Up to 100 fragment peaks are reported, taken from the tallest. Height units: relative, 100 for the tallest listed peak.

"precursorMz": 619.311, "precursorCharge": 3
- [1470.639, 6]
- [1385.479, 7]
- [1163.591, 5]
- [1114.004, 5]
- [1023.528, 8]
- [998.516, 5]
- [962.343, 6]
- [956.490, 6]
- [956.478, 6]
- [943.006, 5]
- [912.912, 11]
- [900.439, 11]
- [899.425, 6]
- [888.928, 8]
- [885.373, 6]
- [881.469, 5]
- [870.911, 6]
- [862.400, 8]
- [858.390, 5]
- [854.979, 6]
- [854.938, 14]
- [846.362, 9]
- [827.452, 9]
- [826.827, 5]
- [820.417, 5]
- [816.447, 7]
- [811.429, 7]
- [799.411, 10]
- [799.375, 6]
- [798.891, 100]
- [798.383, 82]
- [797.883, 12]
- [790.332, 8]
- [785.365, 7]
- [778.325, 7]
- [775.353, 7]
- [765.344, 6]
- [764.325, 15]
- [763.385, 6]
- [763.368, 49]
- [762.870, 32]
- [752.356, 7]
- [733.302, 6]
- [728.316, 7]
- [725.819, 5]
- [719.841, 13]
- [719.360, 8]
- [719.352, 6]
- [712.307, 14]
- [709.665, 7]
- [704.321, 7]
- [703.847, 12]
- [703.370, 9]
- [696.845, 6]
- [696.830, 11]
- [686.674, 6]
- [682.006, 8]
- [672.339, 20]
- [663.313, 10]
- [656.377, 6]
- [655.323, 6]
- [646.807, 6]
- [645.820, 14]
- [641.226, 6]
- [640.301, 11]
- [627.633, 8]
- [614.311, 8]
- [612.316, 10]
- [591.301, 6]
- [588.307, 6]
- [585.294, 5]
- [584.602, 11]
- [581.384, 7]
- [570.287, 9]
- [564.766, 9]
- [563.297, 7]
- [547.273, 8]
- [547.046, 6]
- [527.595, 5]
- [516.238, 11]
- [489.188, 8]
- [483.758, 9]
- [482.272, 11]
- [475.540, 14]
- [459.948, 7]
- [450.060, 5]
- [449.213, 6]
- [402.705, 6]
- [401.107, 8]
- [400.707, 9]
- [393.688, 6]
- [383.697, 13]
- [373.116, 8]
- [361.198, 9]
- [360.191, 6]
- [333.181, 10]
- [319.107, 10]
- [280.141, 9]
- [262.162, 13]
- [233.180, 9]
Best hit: FLASFDPDRIMVCSVR
Match confidence: 0.99
Mods: none | Formula: C82H130N22O23S2 | Calculated monoisotopic mass: 1854.9121 Da | Measured neutral mass: 1854.911 Da
Matched peaks: 563.297 y5; 482.272 y8^2+; 588.307 y10^2+; 645.820 y11^2+; 719.352 y12^2+; 762.870 y13^2+; 798.383 y14^2+; 854.938 y15^2+; 570.287 y15^3+; 696.845 b12^2+; 663.313 b6-H2O; 763.368 y13^2+ iso1; 798.891 y14^2+ iso1

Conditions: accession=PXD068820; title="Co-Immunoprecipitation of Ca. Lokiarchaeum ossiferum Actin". Derived from Candidatus Lokiarchaeum ossiferum. The sample: material: formaldehyde-crosslinked cell lysate; treatment: IgG beads (control); extract: immunoprecipitation, on-bead digest. For digestion, trypsin was used. Spectra from timsTOF HT.